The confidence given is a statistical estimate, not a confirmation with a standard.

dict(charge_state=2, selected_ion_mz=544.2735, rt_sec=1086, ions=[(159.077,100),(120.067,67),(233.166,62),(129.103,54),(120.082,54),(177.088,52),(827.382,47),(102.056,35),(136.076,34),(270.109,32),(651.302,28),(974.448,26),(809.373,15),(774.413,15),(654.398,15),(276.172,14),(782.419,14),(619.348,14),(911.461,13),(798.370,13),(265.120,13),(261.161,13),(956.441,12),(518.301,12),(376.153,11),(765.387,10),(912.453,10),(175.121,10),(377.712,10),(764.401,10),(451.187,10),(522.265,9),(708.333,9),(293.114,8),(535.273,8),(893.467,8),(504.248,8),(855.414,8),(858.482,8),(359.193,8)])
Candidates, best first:
1) LFKETYEGT	secure
Mods: none; Elemental formula: C50H74N10O17; Share of listed intensity explained: 72%; Cleavages seen: 7 of 8; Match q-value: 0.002; Measured neutral mass: 1086.532 Da; Specificity: one end was not made by the enzyme; Residues whose order the peaks leave open: K3-E4
Peaks accounted for: y1-H2O 102.056, y1 120.067, Imm-F 120.082, Imm-Y 136.076, y2-H2O 159.077, y2 177.088, a2 233.166, b2 261.161, internal TY 265.120, internal FK 276.172, internal YE 293.114, internal KET 359.193, y4-H2O 451.187, b4 518.301, parent-H2O 2+ 535.273, b5 619.348, b6-H2O 764.401, b6-NH3 765.387, b6 782.419, y7-H2O 809.373, y7 827.382, b7 911.461, y8-H2O 956.441, y8 974.448

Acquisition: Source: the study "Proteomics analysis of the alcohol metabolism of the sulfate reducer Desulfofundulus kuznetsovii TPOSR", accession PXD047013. organism=Desulfofundulus sp. TPOSR. Sample conditions: strain: TPOSR (DSM 110707); genome: GCF_011393055.1; material: cells; treatment: methanol (20 mM) as electron donor; time: mid-exponential phase. The peptides result from digestion with trypsin. Precursors were fragmented using HCD; instrument: Orbitrap Exploris 480.